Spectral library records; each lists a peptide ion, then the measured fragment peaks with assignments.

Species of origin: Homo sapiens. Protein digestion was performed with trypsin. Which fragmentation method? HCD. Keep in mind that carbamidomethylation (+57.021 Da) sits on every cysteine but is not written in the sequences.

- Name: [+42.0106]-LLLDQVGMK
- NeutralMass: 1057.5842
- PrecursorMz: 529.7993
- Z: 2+
# M/Z|rel_int|label
113.071|1|
120.081|11|
128.107|17|a1
129.102|9|y1-18
130.086|6|y1-17
133.061|2|
147.113|13|y1
156.102|6|b1
175.120|1|
183.113|1|
199.163|1|
199.181|29|int(LL-28)
201.124|3|int(LD-28)
219.149|1|
227.176|8|int(LL)
229.118|3|int(LD)
244.093|12|int(DQ)
249.123|1|
251.174|1|b2-18
260.142|1|y2-18
269.186|43|b2
277.118|1|
278.153|8|y2
323.172|1|
324.147|1|
335.175|36|y3
337.177|1|
342.203|5|int(LLD)
343.161|4|int(DQV)
357.178|10|int(LDQ)
382.270|4|b3
383.157|3|
390.209|1|
395.198|1|
395.709|2|y7^2
400.183|10|int(DQVG)
428.253|1|
434.244|21|y4
455.227|4|
456.240|2|
470.259|1|int(LLDQ)
496.243|1|
513.271|2|
514.200|1|
544.292|5|
545.279|15|y5-17
562.301|20|y5
659.320|2|y6-18
660.304|4|y6-17
677.329|100|y6
704.443|1|
772.398|1|y7-18
790.413|85|y7
903.499|20|y8
Reliability: 0.99

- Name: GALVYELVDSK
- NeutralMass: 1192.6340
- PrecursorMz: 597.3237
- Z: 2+
# M/Z|rel_int|label
101.071|12|a2
110.072|4|
120.081|9|
129.066|14|b2
129.102|20|y1-18
130.087|7|y1-17
136.076|33|imm Y
147.113|14|y1
159.092|5|
173.129|5|
175.120|9|
183.113|4|
185.165|48|int(LV-28)
197.129|28|
201.123|9|
210.025|5|
210.149|6|
213.160|17|int(LV)
214.155|6|a3
215.140|7|int(EL-28)
216.098|14|
216.133|8|y2-18
227.176|6|
234.145|64|y2
235.145|19|int(VY-28)
242.150|100|b3
243.133|7|int(EL)
263.139|12|int(VY)
265.118|11|int(YE-28)
292.130|6|
293.113|52|int(YE)
296.195|4|
313.223|9|a4
328.187|7|int(LVD)
329.184|6|
331.162|7|y3-18
336.229|4|
337.212|5|
341.219|7|b4
349.172|52|y3
360.192|4|
381.177|4|
392.182|17|int(VYE)
406.197|33|int(YEL)
430.233|4|y4-18
448.241|28|y4
470.370|4|
477.271|6|
505.267|14|int(LVYE)
543.318|4|y5-18
561.325|28|y5
580.407|8|
620.290|7|
630.346|4|
658.401|8|
672.358|7|y6-18
690.367|21|y6
773.433|4|
835.421|3|y7-18
853.431|56|y7
856.465|5|
952.497|15|y8
969.550|3|
1070.592|5|
Reliability: 0.99

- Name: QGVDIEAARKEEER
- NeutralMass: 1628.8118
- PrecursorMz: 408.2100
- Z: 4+
# M/Z|rel_int|label
101.072|6|a1
102.056|21|imm E
110.072|47|
112.087|6|imm R-17
113.072|16|
115.087|11|
120.081|39|
129.067|7|
129.103|100|
130.066|6|
130.087|12|
131.082|16|
136.076|65|
141.066|8|
141.102|7|
147.113|12|
149.024|10|
158.093|6|a2
159.077|18|
159.092|9|
168.077|10|b2-18
169.061|6|b2-17
171.077|5|
173.128|5|
175.119|44|y1
186.124|6|
201.124|32|
215.139|6|
217.134|6|
223.156|5|
226.156|6|
240.134|16|
244.166|18|
251.151|11|
267.145|7|b3-18
283.144|20|
283.177|6|
285.133|9|
304.161|29|y2
312.178|6|
328.194|5|
367.190|6|
367.715|5|
376.719|23|
382.172|30|b4-18
383.156|10|b4-17
394.209|5|
412.221|15|
425.263|9|
433.206|7|y3
459.244|12|y7^2
491.264|8|
494.763|60|y8^2
509.270|7|
550.279|21|y9-18^2
559.284|48|y9^2
614.362|7|
655.379|28|
657.371|6|
673.336|10|y11^2
685.362|8|
690.346|7|y5
752.429|16|
814.404|6|
Reliability: 0.99